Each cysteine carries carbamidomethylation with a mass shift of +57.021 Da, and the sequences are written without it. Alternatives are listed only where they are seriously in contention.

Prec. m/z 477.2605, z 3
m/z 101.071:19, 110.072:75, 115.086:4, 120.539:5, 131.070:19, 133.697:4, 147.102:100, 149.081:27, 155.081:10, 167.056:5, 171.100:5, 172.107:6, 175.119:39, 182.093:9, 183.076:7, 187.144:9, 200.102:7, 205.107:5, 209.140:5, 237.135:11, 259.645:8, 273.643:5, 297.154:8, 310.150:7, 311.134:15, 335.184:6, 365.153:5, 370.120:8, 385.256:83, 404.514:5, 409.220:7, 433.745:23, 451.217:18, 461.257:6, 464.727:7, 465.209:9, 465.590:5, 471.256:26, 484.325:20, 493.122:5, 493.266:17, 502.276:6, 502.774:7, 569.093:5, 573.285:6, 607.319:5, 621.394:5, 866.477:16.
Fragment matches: 175.12 -> y(1) +R; 385.26 -> y(3) +PL; 484.33 -> y(4) +V; 866.48 -> y(8); 433.75 -> y(8)++; 502.28 -> y(9)++ +H; 200.10 -> b(2) +QA; 493.27 -> y(9)-H2O++; 607.32 -> y(11)-NH3++; 182.09 -> b(2)-H2O; 183.08 -> b(2)-NH3; 310.15 -> b(3)-H2O; 311.13 -> b(3)-NH3; 409.22 -> b(4)-H2O; 273.64 -> b(5)-H2O++; 464.73 -> b(9)-H2O++; 465.21 -> b(9)-NH3++; 101.07 -> a(1); 172.11 -> a(2); 471.26 -> prec-H2O+++; 209.14 -> VH-CO internal; 237.14 -> VH internal; 110.07 -> immonium H; 502.77 -> y(9)++ iso1
Peptide candidates:
* QAQVHTGSHVPLR (confidence 0.99)
Calculated mass: 1428.7586 Da
Precursor mass error: +0.8 ppm
Intensity explained: 60%
Bonds covered: 6 of 12
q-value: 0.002
Measured neutral mass: 1428.760 Da

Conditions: The sample derives from Sus scrofa domesticus. Conditions of this sample: material: mature oocyte lysate; extract: RNA pull-down eluate. The proteins underwent trypsin digestion. Spectra from Q Exactive HF.